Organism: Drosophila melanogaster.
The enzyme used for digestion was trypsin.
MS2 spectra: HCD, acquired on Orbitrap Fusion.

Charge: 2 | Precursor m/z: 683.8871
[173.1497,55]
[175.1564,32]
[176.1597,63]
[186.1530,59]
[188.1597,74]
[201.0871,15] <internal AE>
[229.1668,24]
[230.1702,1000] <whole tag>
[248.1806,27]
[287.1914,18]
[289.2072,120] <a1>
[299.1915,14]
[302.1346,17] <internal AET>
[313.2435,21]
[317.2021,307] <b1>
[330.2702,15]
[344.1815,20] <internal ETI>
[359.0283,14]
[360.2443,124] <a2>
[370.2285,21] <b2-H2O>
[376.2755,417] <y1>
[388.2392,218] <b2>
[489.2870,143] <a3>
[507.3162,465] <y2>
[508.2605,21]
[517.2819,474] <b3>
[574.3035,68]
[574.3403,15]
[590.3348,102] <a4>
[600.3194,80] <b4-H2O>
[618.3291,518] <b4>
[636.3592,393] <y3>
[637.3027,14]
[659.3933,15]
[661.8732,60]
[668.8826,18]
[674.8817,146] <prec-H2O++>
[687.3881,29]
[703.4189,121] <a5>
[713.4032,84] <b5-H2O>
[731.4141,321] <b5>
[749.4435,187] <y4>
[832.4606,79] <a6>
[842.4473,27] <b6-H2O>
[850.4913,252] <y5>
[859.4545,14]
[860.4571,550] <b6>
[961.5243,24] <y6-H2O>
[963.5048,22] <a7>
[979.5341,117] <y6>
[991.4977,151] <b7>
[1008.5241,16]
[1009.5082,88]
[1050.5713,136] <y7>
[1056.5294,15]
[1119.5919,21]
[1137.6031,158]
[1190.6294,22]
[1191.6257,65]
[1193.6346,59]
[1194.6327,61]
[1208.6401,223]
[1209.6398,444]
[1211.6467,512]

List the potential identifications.
(+229.16)-SAETIEMK(+229.16) - 0.99

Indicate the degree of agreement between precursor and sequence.
We calculate m/z 683.8863, so the error is +1.2 ppm.

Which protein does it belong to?
3',5'-cyclic-AMP phosphodiesterase (dnc, P12252), residues 313 to 320.